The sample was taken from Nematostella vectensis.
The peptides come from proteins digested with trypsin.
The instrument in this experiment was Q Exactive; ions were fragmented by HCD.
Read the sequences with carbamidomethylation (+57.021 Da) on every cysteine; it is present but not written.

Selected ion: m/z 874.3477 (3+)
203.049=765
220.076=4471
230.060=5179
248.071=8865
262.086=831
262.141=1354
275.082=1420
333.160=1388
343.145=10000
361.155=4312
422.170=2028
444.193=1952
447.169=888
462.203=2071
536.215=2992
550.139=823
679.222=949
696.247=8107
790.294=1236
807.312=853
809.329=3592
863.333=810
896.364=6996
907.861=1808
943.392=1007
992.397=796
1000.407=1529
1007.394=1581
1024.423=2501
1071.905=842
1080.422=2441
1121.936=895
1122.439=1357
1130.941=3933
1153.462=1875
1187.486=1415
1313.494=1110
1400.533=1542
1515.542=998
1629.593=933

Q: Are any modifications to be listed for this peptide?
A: None to report.

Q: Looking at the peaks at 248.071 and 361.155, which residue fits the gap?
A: The gap amounts to 113.084; the matching residue is leucine or isoleucine (L/I) at residue mass 113.084.

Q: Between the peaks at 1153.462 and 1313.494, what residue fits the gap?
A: Between the peaks lies a gap of 160.032, matching cysteine (C) with carbamidomethylation, for which the residue mass is 160.031.

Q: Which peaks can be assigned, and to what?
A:
- 262.14: y2
- 422.17: y3
- 536.22: y4
- 696.25: y5
- 809.33: y6
- 896.36: y7
- 1024.42: y8
- 1153.46: y9
- 1313.49: y10
- 1400.53: y11
- 1515.54: y12
- 1629.59: y13
- 907.86: y15++
- 1000.41: y17++
- 1080.42: y18++
- 1130.94: y19++
- 1187.49: y20++
- 248.07: b2
- 361.16: b3
- 462.20: b4
- 807.31: b7
- 863.33: b15++
- 679.22: y5-NH3
- 1007.39: y8-NH3
- 1071.91: y18-NH3++
- 1121.94: y19-H2O++
- 1122.44: y19-NH3++
- 230.06: b2-H2O
- 343.15: b3-H2O
- 444.19: b4-H2O
- 790.29: b7-NH3
- 220.08: a2
- 333.16: a3
- 262.09: internal TC
- 275.08: internal CN
- 447.17: internal TCNA
- 550.14: internal CNCD

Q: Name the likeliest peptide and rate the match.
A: CSITCNAGKNDSCEQSICNCDK
Reliability: 99%
Runners-up: nothing close

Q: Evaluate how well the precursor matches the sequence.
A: The theoretical value, m/z 874.3433, yields a relative error of +5.0 ppm.

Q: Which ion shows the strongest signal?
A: m/z 343.145 corresponds to b3-H2O, i.e. the first 3 residues (CSI), charge 1+ after loss of water.